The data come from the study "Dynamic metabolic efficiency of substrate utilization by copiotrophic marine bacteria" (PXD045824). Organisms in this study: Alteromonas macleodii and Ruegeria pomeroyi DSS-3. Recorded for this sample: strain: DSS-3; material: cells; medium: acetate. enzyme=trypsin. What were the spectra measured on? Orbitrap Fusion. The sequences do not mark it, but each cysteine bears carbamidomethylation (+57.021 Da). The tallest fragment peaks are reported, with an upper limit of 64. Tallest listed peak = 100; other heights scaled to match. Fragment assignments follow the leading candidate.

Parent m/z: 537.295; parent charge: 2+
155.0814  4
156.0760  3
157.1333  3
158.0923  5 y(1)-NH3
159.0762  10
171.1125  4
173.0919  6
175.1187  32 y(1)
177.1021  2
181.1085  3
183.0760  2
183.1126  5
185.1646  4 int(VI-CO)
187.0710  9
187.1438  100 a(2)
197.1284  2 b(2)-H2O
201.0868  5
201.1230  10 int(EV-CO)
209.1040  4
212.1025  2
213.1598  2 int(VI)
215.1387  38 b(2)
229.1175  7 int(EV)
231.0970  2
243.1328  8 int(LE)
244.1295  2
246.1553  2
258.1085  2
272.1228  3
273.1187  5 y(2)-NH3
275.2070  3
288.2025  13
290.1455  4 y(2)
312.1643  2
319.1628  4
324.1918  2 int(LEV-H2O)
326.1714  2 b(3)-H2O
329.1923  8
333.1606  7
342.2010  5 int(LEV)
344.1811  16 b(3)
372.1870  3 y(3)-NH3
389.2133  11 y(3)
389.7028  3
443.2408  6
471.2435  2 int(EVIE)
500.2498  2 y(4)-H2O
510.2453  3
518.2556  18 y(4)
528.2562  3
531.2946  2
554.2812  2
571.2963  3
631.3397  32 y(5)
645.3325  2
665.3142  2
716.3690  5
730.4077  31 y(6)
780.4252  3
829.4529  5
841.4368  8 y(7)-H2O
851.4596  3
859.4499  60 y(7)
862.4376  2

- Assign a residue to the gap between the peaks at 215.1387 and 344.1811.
  Spacing 129.0424 -> glutamate (E), residue mass 129.0426.

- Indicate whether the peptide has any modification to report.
  No, none.

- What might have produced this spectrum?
  1. TLEVIEVDR [secure, 99%]
Likely co-fragmented peptide: HAFATHLLANGADLR, charge 3, m/z 536.29; its peaks: 209.10 [b(2)]; 288.20 [y(2)]; 528.26 [b(5)]; 645.33 [y(6)]; 665.31 [b(6)]; 716.37 [y(7)]; 829.45 [y(8)]